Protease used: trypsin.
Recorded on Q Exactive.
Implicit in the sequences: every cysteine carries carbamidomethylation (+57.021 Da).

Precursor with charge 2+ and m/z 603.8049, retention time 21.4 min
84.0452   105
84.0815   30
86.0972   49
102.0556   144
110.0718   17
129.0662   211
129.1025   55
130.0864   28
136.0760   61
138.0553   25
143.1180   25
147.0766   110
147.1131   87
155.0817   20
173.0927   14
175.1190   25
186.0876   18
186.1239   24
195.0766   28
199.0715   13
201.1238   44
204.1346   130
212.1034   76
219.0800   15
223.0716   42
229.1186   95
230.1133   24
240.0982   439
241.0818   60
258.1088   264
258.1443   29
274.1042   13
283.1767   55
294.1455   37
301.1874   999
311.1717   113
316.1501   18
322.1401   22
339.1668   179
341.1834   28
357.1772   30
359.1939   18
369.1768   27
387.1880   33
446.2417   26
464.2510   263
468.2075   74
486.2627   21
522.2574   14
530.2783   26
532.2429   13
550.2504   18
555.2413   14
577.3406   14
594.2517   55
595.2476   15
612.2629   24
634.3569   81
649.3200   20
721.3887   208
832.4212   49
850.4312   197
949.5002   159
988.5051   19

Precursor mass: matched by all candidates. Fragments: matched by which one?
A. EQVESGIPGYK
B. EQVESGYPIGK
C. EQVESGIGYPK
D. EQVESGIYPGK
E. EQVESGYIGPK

Answer: D

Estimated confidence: 99%
Identified fragments:
imm. E-H2O: 84.05
imm. K-NH3: 84.08
imm. L/I: 86.10
a1: 102.06
y1-H2O: 129.10
y1-NH3: 130.09
imm. Y: 136.08
y1: 147.11
int PG: 155.08
y2-H2O: 186.12
int VE-CO: 201.12
y2: 204.13
int VE: 229.12
a2: 230.11
b2-H2O: 240.10
b2-NH3: 241.08
b2: 258.11
int SGI: 258.14
int ESG: 274.10
y3-H2O: 283.18
y3: 301.19
int VES: 316.15
b3-H2O: 339.17
b3: 357.18
int ESGI: 387.19
y4-H2O: 446.24
y4: 464.25
b4-H2O: 468.21
y10-H2O^2+: 530.28
b5-H2O: 555.24
y5: 577.34
b6-H2O: 612.26
y6: 634.36
y7: 721.39
y8-H2O: 832.42
y8: 850.43
y9: 949.50